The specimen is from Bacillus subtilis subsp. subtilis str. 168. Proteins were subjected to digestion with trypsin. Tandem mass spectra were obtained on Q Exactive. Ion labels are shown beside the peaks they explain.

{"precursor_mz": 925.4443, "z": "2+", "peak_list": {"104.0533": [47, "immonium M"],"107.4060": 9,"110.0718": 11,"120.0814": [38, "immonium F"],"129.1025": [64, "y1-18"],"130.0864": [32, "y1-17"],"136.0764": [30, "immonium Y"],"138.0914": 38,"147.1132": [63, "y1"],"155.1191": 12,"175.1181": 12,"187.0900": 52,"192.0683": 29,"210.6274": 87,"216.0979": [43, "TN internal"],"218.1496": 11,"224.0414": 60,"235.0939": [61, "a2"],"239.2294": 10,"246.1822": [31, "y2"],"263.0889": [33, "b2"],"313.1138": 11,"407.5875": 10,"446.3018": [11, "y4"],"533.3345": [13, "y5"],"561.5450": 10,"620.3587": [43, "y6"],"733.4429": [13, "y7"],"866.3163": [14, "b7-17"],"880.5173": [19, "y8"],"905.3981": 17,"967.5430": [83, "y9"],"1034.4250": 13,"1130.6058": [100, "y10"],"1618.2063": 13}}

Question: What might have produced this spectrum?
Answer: {"MMTNNQYSFLSSSIVK": "firm"}

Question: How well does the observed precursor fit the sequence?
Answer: The theoretical value, m/z 925.4448, yields a relative error of -0.5 ppm.

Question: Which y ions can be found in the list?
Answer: y1, y2, y4, y5, y6, y7, y8, y9 and y10.

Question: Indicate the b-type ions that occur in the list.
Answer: b2.

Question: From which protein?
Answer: Phosphopantetheine adenylyltransferase (coaD, O34797), residues 118 to 133.